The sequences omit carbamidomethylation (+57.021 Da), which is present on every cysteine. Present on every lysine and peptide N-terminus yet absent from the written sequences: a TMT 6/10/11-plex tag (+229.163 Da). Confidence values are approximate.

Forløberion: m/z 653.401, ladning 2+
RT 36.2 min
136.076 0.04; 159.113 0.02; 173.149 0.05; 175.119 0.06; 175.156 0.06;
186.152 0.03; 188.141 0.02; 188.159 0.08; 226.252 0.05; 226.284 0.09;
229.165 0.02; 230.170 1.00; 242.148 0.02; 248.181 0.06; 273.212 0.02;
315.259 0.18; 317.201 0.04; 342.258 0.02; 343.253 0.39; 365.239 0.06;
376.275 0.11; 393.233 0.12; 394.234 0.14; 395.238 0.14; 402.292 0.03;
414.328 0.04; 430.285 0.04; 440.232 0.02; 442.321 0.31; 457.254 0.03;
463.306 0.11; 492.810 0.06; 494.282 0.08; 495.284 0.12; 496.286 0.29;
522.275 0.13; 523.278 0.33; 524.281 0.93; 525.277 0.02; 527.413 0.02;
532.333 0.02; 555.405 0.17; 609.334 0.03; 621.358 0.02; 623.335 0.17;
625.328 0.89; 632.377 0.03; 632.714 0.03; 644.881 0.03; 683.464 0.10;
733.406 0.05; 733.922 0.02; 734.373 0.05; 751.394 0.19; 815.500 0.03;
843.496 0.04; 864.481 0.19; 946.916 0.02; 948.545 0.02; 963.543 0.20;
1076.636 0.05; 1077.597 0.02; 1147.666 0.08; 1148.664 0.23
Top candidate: IVIQCSK
Posterior probability: 99%
Close rivals: n/a
Modifications: only the fixed ones
Share of listed intensity explained: 41%
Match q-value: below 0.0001
Species: Homo sapiens
Observed mass: 1304.787 Da
Residues the ladder does not order: none
Annotation:
230.17	whole tag
343.25	b1
442.32	b2
963.54	y6
864.48	y5
751.39	y4
315.26	a1
623.34	y3
555.41	b3
376.28	y1
463.31	y2
683.46	b4
734.37	y4-17
843.50	b5
414.33	a2
815.50	a5
644.88	parent-17^2
527.41	a3

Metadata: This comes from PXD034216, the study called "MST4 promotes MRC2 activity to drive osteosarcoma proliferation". Organism of origin: Homo sapiens. Sample conditions: strain: SaOS-2; material: osteosarcoma cells; tmt mix: MST4 overexpression and empty vector control, three replicates each. The enzyme used for digestion was trypsin. Mass spectrometer Orbitrap Fusion, fragmentation HCD.